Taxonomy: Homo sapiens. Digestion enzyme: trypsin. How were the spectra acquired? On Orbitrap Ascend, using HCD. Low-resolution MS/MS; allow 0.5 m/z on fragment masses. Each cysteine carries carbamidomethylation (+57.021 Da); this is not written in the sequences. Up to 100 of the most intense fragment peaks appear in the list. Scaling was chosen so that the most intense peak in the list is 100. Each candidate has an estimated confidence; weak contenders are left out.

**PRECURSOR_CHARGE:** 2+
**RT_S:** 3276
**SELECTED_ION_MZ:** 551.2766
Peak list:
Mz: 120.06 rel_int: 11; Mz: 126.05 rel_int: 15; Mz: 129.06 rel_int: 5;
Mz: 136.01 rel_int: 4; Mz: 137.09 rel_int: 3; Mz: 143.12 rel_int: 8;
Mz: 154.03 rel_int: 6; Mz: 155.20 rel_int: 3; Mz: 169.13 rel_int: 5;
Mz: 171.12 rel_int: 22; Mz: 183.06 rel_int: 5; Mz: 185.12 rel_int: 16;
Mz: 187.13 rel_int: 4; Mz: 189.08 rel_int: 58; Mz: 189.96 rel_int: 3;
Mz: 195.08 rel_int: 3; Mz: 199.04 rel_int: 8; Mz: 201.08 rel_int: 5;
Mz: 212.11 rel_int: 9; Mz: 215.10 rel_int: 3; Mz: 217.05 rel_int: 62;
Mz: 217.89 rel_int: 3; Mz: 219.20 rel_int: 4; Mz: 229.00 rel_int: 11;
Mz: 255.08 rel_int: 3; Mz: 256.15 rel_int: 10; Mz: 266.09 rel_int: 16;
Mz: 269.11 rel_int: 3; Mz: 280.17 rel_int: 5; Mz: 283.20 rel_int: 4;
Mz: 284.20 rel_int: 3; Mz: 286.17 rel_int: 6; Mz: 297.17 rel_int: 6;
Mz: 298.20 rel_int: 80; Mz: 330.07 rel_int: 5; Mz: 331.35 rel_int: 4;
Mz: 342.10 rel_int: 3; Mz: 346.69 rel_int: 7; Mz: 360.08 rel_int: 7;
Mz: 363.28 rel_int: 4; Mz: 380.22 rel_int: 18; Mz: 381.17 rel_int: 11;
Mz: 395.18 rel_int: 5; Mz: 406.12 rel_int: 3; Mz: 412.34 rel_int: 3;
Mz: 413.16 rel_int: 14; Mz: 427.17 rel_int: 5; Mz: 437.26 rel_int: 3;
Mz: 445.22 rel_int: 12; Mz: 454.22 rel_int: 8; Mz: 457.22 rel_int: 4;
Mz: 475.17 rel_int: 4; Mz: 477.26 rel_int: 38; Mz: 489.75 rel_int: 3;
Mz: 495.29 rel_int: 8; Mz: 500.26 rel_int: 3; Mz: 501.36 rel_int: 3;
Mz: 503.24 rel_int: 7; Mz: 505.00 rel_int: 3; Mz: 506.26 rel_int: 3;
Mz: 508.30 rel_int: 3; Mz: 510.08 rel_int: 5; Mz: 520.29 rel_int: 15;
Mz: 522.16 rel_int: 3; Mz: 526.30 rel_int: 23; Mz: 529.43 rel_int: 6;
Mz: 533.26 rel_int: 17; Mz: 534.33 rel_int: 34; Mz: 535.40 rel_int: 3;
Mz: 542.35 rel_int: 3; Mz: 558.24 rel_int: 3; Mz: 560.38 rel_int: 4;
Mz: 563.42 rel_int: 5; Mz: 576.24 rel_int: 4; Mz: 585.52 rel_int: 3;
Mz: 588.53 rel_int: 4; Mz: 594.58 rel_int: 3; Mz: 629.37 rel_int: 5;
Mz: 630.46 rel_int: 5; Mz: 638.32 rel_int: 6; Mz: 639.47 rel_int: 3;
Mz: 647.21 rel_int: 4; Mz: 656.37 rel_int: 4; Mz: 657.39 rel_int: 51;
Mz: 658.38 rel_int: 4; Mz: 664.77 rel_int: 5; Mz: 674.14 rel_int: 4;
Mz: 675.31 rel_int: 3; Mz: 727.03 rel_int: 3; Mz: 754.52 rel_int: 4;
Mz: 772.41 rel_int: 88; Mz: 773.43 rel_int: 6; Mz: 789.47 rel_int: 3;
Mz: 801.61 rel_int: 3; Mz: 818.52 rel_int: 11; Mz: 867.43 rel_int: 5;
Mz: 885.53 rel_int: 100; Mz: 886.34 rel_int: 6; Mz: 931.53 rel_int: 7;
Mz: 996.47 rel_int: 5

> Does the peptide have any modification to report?
Yes, a heavy SILAC label on R9.

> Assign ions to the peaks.
y7 at 885.53 | y6 at 772.41 | y2 at 298.20 | b2 at 217.05 | a2 at 189.08 | y5 at 657.39 | y4 at 526.30 | y1 at 185.12 | y3 at 413.16 | b4 at 445.22 | b2-18 at 199.04 | y7 iso1 at 886.34 | y6 iso1 at 773.43 | y3-18 at 395.18 | y7-18 at 867.43 | b4-18 at 427.17 | b3 at 330.07 | y8-18 at 996.47 | y2-18 at 280.17 | y5 iso1 at 658.38 | b5 at 576.24 | b5-18 at 558.24 | y4-18 at 508.30

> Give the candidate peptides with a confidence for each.
SELDMLDIR[+10.0083] (0.99)